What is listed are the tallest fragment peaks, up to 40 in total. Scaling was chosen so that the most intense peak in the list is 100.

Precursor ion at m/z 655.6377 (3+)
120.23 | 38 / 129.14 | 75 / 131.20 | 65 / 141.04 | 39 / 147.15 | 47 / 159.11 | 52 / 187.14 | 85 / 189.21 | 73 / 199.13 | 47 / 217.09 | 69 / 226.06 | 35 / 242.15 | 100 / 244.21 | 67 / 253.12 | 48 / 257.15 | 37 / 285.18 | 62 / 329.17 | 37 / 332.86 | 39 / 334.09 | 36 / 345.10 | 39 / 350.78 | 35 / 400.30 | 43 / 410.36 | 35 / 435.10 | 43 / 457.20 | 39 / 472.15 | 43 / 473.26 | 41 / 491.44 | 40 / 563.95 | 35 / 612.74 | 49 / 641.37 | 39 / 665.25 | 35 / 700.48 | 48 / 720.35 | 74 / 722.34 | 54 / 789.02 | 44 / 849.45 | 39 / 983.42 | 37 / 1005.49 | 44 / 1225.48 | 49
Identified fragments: {"147.15": "y1+", "700.48": "y5+", "1225.48": "y10+", "720.35": "y12++", "789.02": "y13++", "242.15": "b2+", "641.37": "b5+", "1005.49": "b9+", "129.14": "y1-H2O+", "435.10": "y3+ or b8++", "120.23": "imm(F)"}
Interpretation: LQFHDVAGDIFHQQC(cam)K with a sodium ion in place of a proton (+21.982 Da) (unlocalised)
Probability: 90%

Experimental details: This one is from Homo sapiens. Sample conditions: run type: fraction series; strain: HCCLM3; material: cultured cells; health: hepatocellular carcinoma; medium: DMEM with 10% fetal bovine serum; extract: whole-cell lysate tryptic peptides, high-pH reversed-phase fractionated; fraction: 5. Enzyme used for proteolysis: trypsin. The peptide ions were fragmented by HCD; the mass spectrometer was Q Exactive HF. The fragment scans are low resolution (about ±0.5 m/z).